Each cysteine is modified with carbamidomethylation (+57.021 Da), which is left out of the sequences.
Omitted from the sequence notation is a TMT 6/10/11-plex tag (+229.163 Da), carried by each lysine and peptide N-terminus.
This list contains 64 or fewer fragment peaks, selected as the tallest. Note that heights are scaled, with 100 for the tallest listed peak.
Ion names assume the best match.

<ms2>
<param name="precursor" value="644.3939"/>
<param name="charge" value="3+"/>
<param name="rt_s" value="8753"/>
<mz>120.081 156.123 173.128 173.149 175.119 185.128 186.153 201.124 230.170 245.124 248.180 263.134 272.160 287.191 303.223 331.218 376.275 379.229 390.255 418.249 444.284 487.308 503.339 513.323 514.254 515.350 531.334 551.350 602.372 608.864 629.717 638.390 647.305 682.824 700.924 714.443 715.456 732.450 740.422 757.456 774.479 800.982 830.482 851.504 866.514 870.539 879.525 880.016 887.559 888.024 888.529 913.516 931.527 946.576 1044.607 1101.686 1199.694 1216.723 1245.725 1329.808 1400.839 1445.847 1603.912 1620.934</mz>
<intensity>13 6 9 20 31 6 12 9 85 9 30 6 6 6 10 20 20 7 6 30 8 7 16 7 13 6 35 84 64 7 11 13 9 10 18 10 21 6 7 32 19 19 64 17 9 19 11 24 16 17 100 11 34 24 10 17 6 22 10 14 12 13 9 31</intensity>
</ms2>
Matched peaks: y1+ +R = 175.119, y4+ +NQK = 774.479, y5+ +I = 887.559, y5++ = 444.284, y7+ +TI = 1101.686, y7++ = 551.350, y8+ +D = 1216.723, y8++ = 608.864, y9+ +I = 1329.808, y10+ +A = 1400.839, y10++ = 700.924, y12++ +SI = 800.982, b1+ +T = 331.218, b2+ +S = 418.249, b3+ +I = 531.334, b4+ +A = 602.372, b5+ +I = 715.456, b6+ +D = 830.482, b7+ +T = 931.527, b8+ +I = 1044.607, y2-NH3+ = 515.350, y4-NH3++ = 379.229, y5-NH3+ = 870.539, y8-NH3+ = 1199.694, b3-H2O+ = 513.323, b7-H2O+ = 913.516, a1+ = 303.223, a2+ = 390.255, a3+ = 503.339, parent-H2O+++ = 638.390, internal SI-CO = 173.128, internal IA = 185.128, internal SI = 201.124, internal SIA = 272.160, whole tag = 230.170
Call: TSIAIDTIINQKR
ID confidence: 99%
Lower-ranked matches: nothing close
Mods: only the fixed ones
Monoisotopic mass: 1930.1617 Da
Intensity explained: 61%
Bonds covered: 10 of 12
Taxon: Homo sapiens
Residues whose order the peaks leave open: N10-K12

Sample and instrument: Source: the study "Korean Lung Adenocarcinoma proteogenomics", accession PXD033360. Sample organism: Homo sapiens. Sample conditions: material: lung tissue; clinical group: never-smoker lung adenocarcinoma without EGFR or ALK alteration; extract: tryptic peptides, high-pH reversed-phase fraction, global proteome; fraction: 21. Proteins were digested with trypsin. The fragmentation method was HCD, and the measurements were made on Q Exactive.